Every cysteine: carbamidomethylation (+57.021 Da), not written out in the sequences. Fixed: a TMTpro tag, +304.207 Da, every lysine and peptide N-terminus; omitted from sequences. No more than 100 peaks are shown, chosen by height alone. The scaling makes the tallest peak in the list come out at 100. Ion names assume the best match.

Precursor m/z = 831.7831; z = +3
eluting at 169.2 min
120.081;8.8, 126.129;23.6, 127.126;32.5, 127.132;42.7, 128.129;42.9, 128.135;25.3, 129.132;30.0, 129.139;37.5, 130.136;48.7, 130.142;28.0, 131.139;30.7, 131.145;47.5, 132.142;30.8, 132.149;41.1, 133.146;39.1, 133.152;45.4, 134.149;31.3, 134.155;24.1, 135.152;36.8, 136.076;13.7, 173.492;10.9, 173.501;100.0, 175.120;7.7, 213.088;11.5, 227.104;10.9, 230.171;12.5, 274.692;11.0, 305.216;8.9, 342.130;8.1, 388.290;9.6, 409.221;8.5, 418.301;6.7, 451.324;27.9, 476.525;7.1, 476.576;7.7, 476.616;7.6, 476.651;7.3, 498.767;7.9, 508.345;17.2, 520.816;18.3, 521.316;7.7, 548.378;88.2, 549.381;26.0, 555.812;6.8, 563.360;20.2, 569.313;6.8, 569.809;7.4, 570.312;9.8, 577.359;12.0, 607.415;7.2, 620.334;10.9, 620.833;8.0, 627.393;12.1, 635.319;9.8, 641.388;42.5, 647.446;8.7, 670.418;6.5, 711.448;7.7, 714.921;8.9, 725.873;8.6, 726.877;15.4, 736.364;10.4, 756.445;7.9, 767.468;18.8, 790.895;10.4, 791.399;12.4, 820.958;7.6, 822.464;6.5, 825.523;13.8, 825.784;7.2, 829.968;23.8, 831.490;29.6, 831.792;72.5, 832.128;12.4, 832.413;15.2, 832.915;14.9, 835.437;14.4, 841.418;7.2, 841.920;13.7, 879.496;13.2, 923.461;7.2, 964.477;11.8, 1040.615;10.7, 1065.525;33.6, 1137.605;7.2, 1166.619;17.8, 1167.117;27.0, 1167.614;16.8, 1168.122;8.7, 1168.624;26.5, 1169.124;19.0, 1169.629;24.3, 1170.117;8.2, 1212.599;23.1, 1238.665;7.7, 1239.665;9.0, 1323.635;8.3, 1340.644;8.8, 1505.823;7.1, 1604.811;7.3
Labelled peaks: y1 = 175.120, y3 = 409.221, y5 = 635.319, y6 = 736.364, y7 = 835.437, y8 = 964.477, y9 = 1065.525, y10 = 1212.599, y11 = 1340.644, b5 = 825.523, b7 = 1040.615, b7(2+) = 520.816, b8(2+) = 577.359, b9(2+) = 641.388, b10(2+) = 714.921, b12(2+) = 829.968, b13(2+) = 879.496, y11-17 = 1323.635, b4-17 = 711.448, b11-18(2+) = 756.445, b12-18(2+) = 820.958, precursor-18(3+) = 825.784, precursor(3+) = 831.792, imm F = 120.081, intact tag = 305.216, reporter = 126.129, reporter = 127.126, reporter = 127.132, reporter = 128.129, reporter = 128.135, reporter = 129.132, reporter = 129.139, reporter = 130.136, reporter = 130.142, reporter = 131.139, reporter = 131.145, reporter = 132.142, reporter = 132.149, reporter = 133.146, reporter = 133.152, reporter = 134.149, reporter = 134.155, reporter = 135.152, b7(2+)+i = 521.316, precursor(3+)+i = 832.128
Top candidate: RVPAPTNLQFTEVTPESFR (confidence 99%)
Mods: only the fixed ones
Elemental formula: C106[13C]7H178N28[15N]2O33
Precursor mass error: -2.9 ppm
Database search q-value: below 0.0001
Protein match: Collagen alpha-1(XII) chain (Col12a1, Q60847)
Taxon: Mus musculus
Measured neutral mass: 2492.327 Da

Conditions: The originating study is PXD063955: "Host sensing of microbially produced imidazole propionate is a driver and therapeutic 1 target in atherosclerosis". Derived from Mus musculus. The protease used was trypsin. Fragmentation was carried out by HCD, with Orbitrap Fusion as the instrument.